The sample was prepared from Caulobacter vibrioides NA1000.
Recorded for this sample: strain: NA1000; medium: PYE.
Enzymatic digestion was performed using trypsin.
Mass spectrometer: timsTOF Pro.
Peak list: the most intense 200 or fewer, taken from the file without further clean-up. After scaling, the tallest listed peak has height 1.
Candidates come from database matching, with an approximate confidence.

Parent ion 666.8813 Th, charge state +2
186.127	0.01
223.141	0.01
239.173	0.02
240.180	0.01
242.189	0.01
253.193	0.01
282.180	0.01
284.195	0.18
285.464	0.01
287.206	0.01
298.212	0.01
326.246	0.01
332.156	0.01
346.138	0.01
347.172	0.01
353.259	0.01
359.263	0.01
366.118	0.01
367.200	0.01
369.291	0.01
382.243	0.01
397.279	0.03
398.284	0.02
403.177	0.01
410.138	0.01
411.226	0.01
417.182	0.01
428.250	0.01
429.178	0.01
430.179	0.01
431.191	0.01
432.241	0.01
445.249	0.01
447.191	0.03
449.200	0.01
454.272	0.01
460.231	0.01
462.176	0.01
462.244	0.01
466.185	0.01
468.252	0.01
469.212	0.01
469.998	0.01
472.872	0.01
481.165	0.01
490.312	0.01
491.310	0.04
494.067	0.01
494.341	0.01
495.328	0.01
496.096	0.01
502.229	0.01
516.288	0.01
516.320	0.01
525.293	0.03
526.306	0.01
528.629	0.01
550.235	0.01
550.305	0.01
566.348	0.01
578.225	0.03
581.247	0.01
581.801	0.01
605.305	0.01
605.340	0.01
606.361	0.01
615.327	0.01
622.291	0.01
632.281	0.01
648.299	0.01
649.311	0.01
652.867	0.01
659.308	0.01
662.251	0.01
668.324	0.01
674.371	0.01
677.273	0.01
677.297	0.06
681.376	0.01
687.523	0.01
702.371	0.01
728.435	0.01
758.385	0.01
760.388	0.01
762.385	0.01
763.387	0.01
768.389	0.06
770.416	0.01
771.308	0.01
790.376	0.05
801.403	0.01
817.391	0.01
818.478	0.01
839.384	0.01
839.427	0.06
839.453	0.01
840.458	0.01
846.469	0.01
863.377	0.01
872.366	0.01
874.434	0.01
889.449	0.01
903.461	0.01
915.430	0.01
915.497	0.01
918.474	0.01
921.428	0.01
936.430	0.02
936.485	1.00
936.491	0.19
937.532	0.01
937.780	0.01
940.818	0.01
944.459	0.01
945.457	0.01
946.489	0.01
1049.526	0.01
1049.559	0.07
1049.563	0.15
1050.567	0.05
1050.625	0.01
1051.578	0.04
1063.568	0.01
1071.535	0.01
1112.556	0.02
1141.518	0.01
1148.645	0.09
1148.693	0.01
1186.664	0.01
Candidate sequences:
* ALVLPAYDMVLK [very high]
Modified residues: none
Bond coverage: 9 of 11
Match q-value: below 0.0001
Species: Caulobacter vibrioides
Residues the ladder does not order: A1-L2, V10-L11
Labelled peaks:
| m/z | ion |
|---|---|
| 282.18 | int. LPA |
| 284.20 | b3 |
| 359.26 | y3 |
| 397.28 | b4 |
| 410.14 | int. YDM |
| 460.23 | y8-NH3 2+ |
| 490.31 | y4 |
| 494.34 | b5 |
| 516.29 | y9-H2O 2+ |
| 525.29 | y9 2+ |
| 578.23 | int. PAYDM |
| 605.34 | y5 |
| 677.30 | int. PAYDMV |
| 728.44 | b7 |
| 768.39 | y6 |
| 839.43 | y7 |
| 918.47 | y8-H2O |
| 936.49 | y8 |
| 1049.56 | y9 |
| 1050.57 | y9 isotope |
| 1051.58 | y9 2nd isotope |
| 1148.65 | y10 |
| 1186.66 | b11 |